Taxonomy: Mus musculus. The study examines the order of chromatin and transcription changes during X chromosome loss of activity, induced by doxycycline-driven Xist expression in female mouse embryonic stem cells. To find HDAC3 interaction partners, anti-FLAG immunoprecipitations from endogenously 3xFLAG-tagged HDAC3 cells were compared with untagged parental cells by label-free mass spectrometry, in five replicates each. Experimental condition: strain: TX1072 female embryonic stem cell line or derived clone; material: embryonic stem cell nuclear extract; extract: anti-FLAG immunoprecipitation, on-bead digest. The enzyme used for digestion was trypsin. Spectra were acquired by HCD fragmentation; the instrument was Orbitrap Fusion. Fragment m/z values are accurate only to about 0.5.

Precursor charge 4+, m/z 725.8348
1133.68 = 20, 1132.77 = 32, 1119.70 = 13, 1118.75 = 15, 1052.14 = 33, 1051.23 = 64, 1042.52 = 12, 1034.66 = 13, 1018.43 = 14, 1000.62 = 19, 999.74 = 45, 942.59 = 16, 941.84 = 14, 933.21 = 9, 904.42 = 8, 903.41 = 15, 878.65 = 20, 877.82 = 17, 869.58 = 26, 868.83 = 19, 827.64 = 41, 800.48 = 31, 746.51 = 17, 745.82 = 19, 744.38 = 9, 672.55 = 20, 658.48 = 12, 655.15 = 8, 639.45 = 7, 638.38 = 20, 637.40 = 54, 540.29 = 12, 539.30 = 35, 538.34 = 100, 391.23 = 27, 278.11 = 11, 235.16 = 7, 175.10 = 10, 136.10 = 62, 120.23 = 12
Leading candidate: FTRLPEEEFGHFYTQDCYVFLCR, probability 99%
Modifications: none
Elemental formula: C134H186N32O37S2
Explained intensity: 70%
Bond coverage: 13 of 22
Protein: Protein flightless-1 homolog (Flii, Q9JJ28)
Position in protein: 917-939
Order taken from the database: F1-E6, E7-H11
Labelled peaks:
  136.10 Imm-Y
  175.10 y1
  278.11 y2
  391.23 y3
  538.34 y4
  539.30 y4 13C
  637.40 y5
  638.38 y5 13C
  672.55 b11++
  744.38 b6
  745.82 b12++
  800.48 y6
  827.64 b13++
  877.82 b14++
  903.41 y7
  904.42 y7 13C
  933.21 b15-H2O++
  941.84 b15++
  999.74 b16++
  1018.43 y8
  1051.23 b17++
  1132.77 b18++